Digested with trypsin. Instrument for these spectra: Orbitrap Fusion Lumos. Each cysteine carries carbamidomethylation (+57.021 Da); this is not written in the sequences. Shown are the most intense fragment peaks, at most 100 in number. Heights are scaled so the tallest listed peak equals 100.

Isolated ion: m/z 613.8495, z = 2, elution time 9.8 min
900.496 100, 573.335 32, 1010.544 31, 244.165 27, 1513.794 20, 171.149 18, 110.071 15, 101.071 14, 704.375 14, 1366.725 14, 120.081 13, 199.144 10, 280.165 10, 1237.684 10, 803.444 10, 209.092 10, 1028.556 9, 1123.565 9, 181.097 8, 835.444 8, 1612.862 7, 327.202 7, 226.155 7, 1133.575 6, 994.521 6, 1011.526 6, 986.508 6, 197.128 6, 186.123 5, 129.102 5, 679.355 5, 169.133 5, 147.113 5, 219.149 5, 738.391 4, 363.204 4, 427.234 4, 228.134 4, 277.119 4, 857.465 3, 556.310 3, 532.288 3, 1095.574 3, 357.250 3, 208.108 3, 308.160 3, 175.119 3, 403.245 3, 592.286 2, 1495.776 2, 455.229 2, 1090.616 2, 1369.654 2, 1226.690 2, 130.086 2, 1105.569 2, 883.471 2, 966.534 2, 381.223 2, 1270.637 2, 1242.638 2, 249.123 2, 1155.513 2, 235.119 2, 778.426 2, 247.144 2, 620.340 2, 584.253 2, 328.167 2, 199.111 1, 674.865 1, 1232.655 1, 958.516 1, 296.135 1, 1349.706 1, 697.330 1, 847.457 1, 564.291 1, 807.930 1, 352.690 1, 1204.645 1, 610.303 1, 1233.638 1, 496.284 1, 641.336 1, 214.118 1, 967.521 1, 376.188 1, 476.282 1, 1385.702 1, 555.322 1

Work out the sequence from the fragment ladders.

Since the precursor at m/z 613.8495 has charge 2+, its neutral mass is 1225.684 Da.

From a start of water plus a proton (19.018), the y ions read from the C-terminal end:
y1 175.119: +156.101 = R
y ion 476.282: +301.163 = a stretch that the mass alone does not identify
y ion 573.335: +97.053 = P
y ion 704.375: +131.040 = M
y ion 803.444: +99.069 = V
y ion 900.496: +97.052 = P
y ion 1028.556: +128.060 = Q
Step from the final y ion to the whole peptide (MH+): 198.14 = a mass that would fit V + V

b series, N-terminal end first, starting from the mass of a proton (1.007):
b2 199.144: +198.137 = a mass that would fit V + V
b3 327.202: +128.058 = Q

Result: [198.137 Da]QPVMP[301.163 Da]R, incomplete where a mass is shown.

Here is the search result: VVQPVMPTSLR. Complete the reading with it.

- VV: calculated 198.137, observed 198.137
- TSL: calculated 301.164, observed 301.163
The whole peptide comes to 1225.685 Da, against 1225.684 measured.

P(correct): 99%
Peak identities: imm(Q) (101.07), internal PV-CO (169.13), a2 (171.15), y1 (175.12), internal PV (197.13), b2 (199.14), internal VQ (228.13), b3 (327.20), internal PVM (328.17), y6++ (352.69), y4 (476.28), y5-H2O (555.32), y5-NH3 (556.31), y5 (573.34), y6 (704.38), y7 (803.44), b8-NH3 (835.44), y8-NH3 (883.47), y8 (900.50), y9-H2O (1010.54), y9-NH3 (1011.53), y9 (1028.56), prec (1226.69)